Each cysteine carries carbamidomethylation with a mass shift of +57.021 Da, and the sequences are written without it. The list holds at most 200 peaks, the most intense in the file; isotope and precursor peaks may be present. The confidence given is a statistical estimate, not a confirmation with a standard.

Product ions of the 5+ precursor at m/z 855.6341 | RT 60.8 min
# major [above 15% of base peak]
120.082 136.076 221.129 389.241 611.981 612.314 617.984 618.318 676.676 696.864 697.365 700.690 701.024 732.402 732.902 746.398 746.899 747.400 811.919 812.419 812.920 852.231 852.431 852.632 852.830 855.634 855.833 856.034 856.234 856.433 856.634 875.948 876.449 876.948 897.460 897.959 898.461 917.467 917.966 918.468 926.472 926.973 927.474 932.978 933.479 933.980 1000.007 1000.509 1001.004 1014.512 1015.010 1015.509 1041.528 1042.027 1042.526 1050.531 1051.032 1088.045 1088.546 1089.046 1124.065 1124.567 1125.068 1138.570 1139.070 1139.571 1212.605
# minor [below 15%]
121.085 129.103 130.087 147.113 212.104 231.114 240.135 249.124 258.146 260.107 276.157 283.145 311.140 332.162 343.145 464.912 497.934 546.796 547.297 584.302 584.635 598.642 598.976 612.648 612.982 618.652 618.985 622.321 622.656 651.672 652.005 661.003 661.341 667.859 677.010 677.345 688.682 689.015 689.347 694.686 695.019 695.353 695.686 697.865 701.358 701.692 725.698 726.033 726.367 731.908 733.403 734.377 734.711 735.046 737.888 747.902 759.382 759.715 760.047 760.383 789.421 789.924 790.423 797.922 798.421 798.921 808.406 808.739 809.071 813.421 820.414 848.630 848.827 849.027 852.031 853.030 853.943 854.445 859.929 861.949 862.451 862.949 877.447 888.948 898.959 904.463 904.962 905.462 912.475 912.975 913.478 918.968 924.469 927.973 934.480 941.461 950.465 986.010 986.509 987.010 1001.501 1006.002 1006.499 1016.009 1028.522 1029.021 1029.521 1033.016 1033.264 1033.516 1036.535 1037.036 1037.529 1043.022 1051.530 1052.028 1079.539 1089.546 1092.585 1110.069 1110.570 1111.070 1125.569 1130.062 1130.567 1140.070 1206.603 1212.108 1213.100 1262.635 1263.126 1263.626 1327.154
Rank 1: [-17.0265]-QLHREFLRAGSNVMQTFTFYASEDKLENRGNYVLEK [99%]
Calculated monoisotopic mass: 4273.1015 Da
Bond coverage: 18 of 35
Observed mass: 4273.134 Da
Peak labels:
120.082,immonium F
121.085,immonium F+i
129.103,y1-18
130.087,y1-17
136.076,immonium Y
147.113,y1
221.129,int. TF-28
231.114,int. TF-18
249.124,int. TF
258.146,y2-18
260.107,int. MQ
276.157,y2
283.145,int. FY-28
311.140,int. FY
389.241,y3
464.912,b12^3
497.934,b13^3
546.796,y9^2
547.297,y9^2+i
584.302,b15^3
584.635,b15^3+i
598.642,y15^3
598.976,y15^3+i
617.984,b16^3
618.318,b16^3+i
618.652,b16^3+2i
618.985,b16^3+3i
622.321,y16^3
622.656,y16^3+i
667.859,y11^2
676.676,y17^3
677.010,y17^3+i
677.345,y17^3+2i
696.864,b12^2
697.365,b12^2+i
697.865,b12^2+2i
700.690,b18^3
701.024,b18^3+i
701.358,b18^3+2i
701.692,b18^3+3i
725.698,y18^3
726.033,y18^3+i
726.367,y18^3+2i
731.908,y12^2
737.888,b13-17^2
746.398,b13^2
746.899,b13^2+i
747.400,b13^2+2i
747.902,b13^2+3i
759.382,y19^3
759.715,y19^3+i
760.047,y19^3+2i
760.383,y19^3+3i
789.421,y13^2
789.924,y13^2+i
790.423,y13^2+2i
808.406,y20^3
808.739,y20^3+i
809.071,y20^3+2i
811.919,b14^2
812.419,b14^2+i
812.920,b14^2+2i
813.421,b14^2+3i
852.031,prec-18^5
852.231,prec-17^5
852.431,prec-17^5+i
852.632,prec-17^5+2i
852.830,prec-17^5+3i
853.943,y14^2
854.445,y14^2+i
855.634,prec^5
855.833,prec^5+i
856.034,prec^5+2i
856.234,prec^5+3i
875.948,b15^2
876.449,b15^2+i
876.948,b15^2+2i
877.447,b15^2+3i
888.948,y15-17^2
897.460,y15^2
897.959,y15^2+i
898.461,y15^2+2i
898.959,y15^2+3i
917.467,b16-18^2
917.966,b16-18^2+i
918.468,b16-18^2+2i
918.968,b16-18^2+3i
924.469,y16-17^2
926.472,b16^2
926.973,b16^2+i
927.474,b16^2+2i
927.973,b16^2+3i
932.978,y16^2
933.479,y16^2+i
933.980,y16^2+2i
934.480,y16^2+3i
1000.007,b17^2
1000.509,b17^2+i
1001.004,b17^2+2i
1001.501,b17^2+3i
1006.002,y17-17^2
1006.499,y17-17^2+i
1014.512,y17^2
1015.010,y17^2+i
1015.509,y17^2+2i
1016.009,y17^2+3i
1041.528,b18-18^2
1042.027,b18-18^2+i
1042.526,b18-18^2+2i
1043.022,b18-18^2+3i
1050.531,b18^2
1051.032,b18^2+i
1051.530,b18^2+2i
1052.028,b18^2+3i
1079.539,y18-17^2
1088.045,y18^2
1088.546,y18^2+i
1089.046,y18^2+2i
1089.546,y18^2+3i
1092.585,y9
1124.065,b19^2
1124.567,b19^2+i
1125.068,b19^2+2i
1125.569,b19^2+3i
1130.062,y19-17^2
1130.567,y19-17^2+i
1138.570,y19^2
1139.070,y19^2+i
1139.571,y19^2+2i
1140.070,y19^2+3i
1212.108,y20^2
1212.605,y20^2+i
1213.100,y20^2+2i
1262.635,y21^2
1263.126,y21^2+i
1263.626,y21^2+2i

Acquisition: The analysed material came from Homo sapiens. The proteins underwent trypsin digestion. Fragment ions were generated by HCD.